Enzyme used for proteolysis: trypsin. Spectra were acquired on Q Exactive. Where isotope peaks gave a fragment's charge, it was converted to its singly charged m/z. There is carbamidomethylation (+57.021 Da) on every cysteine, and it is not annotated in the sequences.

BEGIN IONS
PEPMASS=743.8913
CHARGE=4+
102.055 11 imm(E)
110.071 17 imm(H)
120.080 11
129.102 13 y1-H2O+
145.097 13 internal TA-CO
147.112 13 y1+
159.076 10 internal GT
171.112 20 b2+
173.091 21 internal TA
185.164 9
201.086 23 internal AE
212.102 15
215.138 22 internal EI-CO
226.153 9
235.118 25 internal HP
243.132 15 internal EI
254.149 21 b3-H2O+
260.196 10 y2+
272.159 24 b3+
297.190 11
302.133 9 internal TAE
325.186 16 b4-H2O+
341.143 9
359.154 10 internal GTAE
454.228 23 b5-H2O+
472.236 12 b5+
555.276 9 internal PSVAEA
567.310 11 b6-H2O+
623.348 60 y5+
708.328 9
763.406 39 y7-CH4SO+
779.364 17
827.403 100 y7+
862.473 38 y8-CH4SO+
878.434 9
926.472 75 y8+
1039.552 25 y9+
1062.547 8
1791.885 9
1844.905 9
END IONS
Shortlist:
1. LGTAEIESALVSHPSVAEAAIVGM(+15.99)PHELK - 90%
Modifications: oxidation on M24
Precursor mass error: +1.2 ppm
Intensity explained: 85%
Cleavages seen: 9 of 28
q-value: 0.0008
Neutral mass: 2971.536 Da
Residues whose order the peaks leave open: L1-G2, A4-E5, I6-A20, G23-M24, P25-E27